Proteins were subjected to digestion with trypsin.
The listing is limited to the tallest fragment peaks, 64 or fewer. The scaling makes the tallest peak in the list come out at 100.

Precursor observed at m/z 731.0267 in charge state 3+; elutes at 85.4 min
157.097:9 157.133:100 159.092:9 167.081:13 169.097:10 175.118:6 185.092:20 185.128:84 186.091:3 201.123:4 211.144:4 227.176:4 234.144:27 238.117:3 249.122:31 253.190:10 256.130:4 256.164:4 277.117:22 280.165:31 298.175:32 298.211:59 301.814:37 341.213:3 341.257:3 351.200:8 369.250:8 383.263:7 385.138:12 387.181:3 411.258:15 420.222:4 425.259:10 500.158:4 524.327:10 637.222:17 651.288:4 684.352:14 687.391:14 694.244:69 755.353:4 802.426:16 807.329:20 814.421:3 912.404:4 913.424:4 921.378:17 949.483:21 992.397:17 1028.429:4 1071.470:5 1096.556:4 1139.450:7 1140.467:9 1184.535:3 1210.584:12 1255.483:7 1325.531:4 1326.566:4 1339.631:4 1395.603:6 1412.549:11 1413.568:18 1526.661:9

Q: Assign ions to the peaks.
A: 157.133 = a2; 185.128 = b2; 694.244 = y6; 298.211 = b3; 298.175 = internal-PSI; 280.165 = internal-PSI-H2O; 234.144 = y2; 807.329 = y7; 185.092 = internal-PS; 637.222 = y5; 921.378 = y8; 992.397 = y9; 411.258 = internal-PSIL; 167.081 = internal-PS-H2O; 385.138 = y3; 169.097 = internal-AP; 157.097 = internal-PS-CO; 369.250 = b4; 201.123 = internal-SI; 1325.531 = y12; 227.176 = internal-II; 256.130 = internal-APS; 500.158 = y4; 238.117 = internal-APS-H2O

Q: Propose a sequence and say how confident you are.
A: AIIAPSILSADFANLGHDC[Trioxidation]SK, 0.85 or none of these, 0.15

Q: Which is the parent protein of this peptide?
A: Ribulose-phosphate 3-epimerase (SMACR_00452, A0A8S8ZUJ6), residues 5 to 25.